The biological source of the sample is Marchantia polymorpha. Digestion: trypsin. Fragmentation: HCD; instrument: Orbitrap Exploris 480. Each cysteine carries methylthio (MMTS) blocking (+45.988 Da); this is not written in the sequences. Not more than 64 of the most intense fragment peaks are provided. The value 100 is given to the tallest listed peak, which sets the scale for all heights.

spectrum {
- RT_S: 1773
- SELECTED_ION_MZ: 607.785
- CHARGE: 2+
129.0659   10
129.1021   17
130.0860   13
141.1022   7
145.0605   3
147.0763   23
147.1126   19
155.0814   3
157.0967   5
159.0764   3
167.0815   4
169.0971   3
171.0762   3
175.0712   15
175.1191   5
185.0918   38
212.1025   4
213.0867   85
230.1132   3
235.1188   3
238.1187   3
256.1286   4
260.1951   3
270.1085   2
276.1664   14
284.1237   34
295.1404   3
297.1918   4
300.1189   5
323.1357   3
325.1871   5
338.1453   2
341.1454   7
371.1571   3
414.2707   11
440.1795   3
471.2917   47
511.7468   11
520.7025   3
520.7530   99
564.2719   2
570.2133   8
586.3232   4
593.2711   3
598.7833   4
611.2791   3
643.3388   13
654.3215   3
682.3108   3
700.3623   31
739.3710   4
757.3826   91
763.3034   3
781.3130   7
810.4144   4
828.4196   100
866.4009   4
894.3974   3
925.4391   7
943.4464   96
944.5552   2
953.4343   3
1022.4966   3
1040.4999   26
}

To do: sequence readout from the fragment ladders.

The precursor at m/z 607.785, charge 2+, has a neutral mass of 1213.555 Da.

y series from the C-terminal end, starting value H2O + H+ (19.018):
y1 147.1126: +128.0948 = K
y2 260.1951: +113.0825 = L/I
y4 414.2707: +154.0756 = a gap that fits G + P (order open)
y5 471.2917: +57.0210 = G
y6 586.3232: +115.0315 = D
y7 643.3388: +57.0156 = G
y8 700.3623: +57.0235 = G
y9 757.3826: +57.0203 = G
y10 828.4196: +71.0370 = A
y11 943.4464: +115.0268 = D
y12 1040.4999: +97.0535 = P
Last y ion to whole peptide (MH+): 174.06 = maybe S + S

These singly charged ions give only part of the sequence: [174.06 Da]PDAGGGDG[154.0756 Da]LK. Leu and Ile weigh the same, so both are written L.

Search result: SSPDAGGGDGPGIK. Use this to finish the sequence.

SS weighs 174.064, for the gap of 174.06.
PG weighs 154.074, for the gap of 154.0756.
The peptide's calculated mass is 1213.557 Da.

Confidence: 99%
Matched peaks: 147.1126 -> y1+, 260.1951 -> y2+, 414.2707 -> y4+, 471.2917 -> y5+, 586.3232 -> y6+, 643.3388 -> y7+, 700.3623 -> y8+, 757.3826 -> y9+, 828.4196 -> y10+, 943.4464 -> y11+, 1040.4999 -> y12+, 520.7530 -> y12++, 564.2719 -> y13++, 175.0712 -> b2+, 129.1021 -> y1-H2O+, 130.0860 -> y1-NH3+, 739.3710 -> y9-H2O+, 810.4144 -> y10-H2O+, 925.4391 -> y11-H2O+, 1022.4966 -> y12-H2O+, 511.7468 -> y12-H2O++, 440.1795 -> b5-H2O+, 147.0763 -> a2+, 598.7833 -> p-H2O++, 129.0659 -> int(AG), 155.0814 -> int(GP), 157.0967 -> int(SP-CO), 167.0815 -> int(SP-H2O), 185.0918 -> int(SP), 212.1025 -> int(GPG), 213.0867 -> int(PD), 270.1085 -> int(DGP), 284.1237 -> int(PDA), 300.1189 -> int(SPD), 325.1871 -> int(GPGI), 341.1454 -> int(PDAG), 371.1571 -> int(SPDA)